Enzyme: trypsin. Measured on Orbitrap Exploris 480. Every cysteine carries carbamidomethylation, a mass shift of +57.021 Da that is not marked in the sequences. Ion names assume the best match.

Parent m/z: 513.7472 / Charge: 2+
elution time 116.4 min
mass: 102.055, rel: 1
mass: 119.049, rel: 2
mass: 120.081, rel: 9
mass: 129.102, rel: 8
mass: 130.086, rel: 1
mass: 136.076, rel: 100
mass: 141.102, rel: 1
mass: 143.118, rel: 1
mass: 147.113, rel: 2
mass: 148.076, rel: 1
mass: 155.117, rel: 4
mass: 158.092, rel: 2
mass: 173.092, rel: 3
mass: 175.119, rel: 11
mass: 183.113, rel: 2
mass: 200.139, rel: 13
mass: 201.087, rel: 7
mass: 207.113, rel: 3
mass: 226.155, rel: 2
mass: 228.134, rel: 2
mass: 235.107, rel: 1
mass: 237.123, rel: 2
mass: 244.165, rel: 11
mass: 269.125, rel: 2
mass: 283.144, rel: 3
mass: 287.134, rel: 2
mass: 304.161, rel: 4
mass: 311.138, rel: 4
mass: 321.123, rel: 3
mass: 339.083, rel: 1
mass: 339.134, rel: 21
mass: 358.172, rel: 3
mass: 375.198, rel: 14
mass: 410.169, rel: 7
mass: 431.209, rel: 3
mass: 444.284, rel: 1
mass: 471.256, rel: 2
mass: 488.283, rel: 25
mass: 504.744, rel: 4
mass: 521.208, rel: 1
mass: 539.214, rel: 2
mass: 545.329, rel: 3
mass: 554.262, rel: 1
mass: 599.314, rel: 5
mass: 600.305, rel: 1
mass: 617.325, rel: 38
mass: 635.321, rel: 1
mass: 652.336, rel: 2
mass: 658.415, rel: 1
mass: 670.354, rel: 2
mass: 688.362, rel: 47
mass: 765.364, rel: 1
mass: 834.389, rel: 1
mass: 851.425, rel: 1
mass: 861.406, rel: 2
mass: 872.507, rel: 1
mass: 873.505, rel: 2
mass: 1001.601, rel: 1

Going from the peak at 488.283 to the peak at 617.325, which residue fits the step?
Spacing 129.042 -> glutamate (E), residue mass 129.043.

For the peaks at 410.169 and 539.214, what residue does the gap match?
A residue mass of 129.043, that of glutamate (E), matches the observed gap of 129.045.

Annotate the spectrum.
102.055  Imm-E
120.081  Imm-F
136.076  Imm-Y
148.076  a1
158.092  y1-NH3
173.092  int(AE-CO)
175.119  y1
201.087  int(AE)
207.113  int(YA-CO)
235.107  int(YA)
287.134  y2-NH3
304.161  y2
311.138  a2
321.123  b2-H2O
339.134  b2
358.172  y3-NH3
375.198  y3
410.169  b3
471.256  y4-NH3
488.283  y4
504.744  precursor-H2O++
521.208  b4-H2O
539.214  b4
599.314  y5-H2O
617.325  y5
670.354  y6-H2O
688.362  y6
851.425  y7

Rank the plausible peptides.
* (+27.99)-FYAELAER, fairly high

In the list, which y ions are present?
y1, y2, y3, y4, y5, y6 and y7.